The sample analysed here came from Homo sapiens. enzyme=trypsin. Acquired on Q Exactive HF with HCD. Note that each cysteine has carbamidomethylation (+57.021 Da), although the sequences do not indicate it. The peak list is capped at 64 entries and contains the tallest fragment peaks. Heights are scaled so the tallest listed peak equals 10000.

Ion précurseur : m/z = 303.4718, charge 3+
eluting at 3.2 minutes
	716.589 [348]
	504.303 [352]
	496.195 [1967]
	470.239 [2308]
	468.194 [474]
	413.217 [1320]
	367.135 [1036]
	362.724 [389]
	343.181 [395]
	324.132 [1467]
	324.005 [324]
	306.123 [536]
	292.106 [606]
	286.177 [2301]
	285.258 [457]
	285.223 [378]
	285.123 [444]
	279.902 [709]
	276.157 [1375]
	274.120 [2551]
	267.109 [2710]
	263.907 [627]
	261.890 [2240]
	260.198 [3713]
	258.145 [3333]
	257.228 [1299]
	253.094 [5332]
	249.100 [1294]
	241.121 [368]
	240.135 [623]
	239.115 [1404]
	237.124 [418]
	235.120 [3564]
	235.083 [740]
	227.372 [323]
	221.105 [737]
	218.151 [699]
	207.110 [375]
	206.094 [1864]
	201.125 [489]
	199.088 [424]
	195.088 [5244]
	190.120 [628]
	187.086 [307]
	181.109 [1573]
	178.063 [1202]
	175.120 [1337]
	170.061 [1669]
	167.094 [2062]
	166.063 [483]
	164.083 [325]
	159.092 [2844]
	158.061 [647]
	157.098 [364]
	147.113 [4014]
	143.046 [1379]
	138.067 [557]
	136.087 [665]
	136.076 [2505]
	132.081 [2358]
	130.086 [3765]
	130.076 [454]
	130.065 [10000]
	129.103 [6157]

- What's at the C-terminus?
  That is lysine (K).

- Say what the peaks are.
  y1-H2O = 129.103, b2 = 253.094, y1 = 147.113, y1-NH3 = 130.086, y2-H2O = 258.145, imm. W = 159.092, y4 = 470.239, b4 = 496.195, int. GHE = 324.132, y2 = 276.157, y3 = 413.217, b2-H2O = 235.083, y3²⁺ = 207.110

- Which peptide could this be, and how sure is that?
  HDWGHEK (very high)

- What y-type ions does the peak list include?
  y1, y2, y3 and y4.